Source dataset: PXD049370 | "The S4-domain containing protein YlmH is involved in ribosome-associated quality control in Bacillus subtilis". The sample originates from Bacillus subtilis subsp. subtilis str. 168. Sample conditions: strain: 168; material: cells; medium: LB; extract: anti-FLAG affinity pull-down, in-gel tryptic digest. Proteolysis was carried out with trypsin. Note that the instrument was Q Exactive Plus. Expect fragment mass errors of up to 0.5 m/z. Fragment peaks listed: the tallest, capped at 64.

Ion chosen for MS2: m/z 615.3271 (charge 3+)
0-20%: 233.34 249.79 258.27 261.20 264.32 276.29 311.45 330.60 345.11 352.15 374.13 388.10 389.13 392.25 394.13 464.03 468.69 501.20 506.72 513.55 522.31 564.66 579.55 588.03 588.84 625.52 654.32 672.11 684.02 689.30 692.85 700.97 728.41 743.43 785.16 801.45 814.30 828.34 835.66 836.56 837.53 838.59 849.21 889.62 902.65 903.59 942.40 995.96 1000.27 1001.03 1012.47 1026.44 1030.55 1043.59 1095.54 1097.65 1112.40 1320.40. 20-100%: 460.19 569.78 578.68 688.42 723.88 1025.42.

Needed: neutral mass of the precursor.
Using (m/z − 1.00728) × 3, the mass is 1842.959 Da.

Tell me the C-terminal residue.
Lysine (K).

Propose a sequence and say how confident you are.
LGSNEEALQTIVEAIEK [secure, 99%]

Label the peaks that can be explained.
y2+	276.29
y3+	389.13
y4+	460.19
y6+	688.42
y7+	801.45
y8+	902.65
y9+	1030.55
y15++	837.53
b5+	501.20
b8+	814.30
b9+	942.40
b10+	1043.59
b10++	522.31
b11++	578.68
b13++	692.85
y9-H2O+	1012.47
y9-H2O++	506.72
y15-H2O++	828.34
b10-H2O+	1025.42
b11-H2O++	569.78
b13-H2O++	684.02
y6+ iso1	689.30
y8+ iso1	903.59

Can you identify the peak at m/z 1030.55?
The identity of the m/z 1030.55 peak is y9+: the last 9 residues (QTIVEAIEK), charge 1+.

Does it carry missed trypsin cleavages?
No, none.

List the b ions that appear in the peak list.
b5, b8, b9, b10, b11 and b13.

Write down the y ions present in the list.
y2, y3, y4, y6, y7, y8, y9 and y15.